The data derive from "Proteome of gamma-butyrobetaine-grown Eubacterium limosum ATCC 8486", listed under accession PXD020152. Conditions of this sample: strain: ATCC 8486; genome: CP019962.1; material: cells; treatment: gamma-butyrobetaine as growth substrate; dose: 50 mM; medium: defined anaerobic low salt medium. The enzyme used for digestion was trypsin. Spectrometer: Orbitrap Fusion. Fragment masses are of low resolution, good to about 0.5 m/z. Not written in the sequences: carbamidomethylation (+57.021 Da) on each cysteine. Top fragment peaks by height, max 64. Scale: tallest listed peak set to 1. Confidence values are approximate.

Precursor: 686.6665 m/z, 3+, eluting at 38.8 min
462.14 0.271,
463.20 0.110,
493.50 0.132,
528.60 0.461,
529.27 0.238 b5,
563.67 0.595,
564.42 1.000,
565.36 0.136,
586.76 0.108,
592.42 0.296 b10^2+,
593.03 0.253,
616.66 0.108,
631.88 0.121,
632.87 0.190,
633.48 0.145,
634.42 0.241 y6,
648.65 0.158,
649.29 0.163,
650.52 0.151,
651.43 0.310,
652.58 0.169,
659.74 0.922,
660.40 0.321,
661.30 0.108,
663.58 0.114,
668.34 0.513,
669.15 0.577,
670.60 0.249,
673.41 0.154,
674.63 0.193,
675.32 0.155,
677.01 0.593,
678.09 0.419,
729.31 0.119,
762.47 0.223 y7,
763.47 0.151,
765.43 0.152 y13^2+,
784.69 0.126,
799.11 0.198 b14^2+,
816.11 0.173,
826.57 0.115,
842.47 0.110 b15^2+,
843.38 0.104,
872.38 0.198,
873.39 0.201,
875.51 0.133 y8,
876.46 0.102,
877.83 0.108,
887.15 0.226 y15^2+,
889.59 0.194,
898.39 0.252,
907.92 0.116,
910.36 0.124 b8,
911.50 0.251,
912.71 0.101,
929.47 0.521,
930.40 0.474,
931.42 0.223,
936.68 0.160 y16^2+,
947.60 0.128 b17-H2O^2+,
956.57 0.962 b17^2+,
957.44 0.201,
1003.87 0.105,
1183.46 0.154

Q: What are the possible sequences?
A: {"DAVNEFSFCILQATSEVK": "99%"}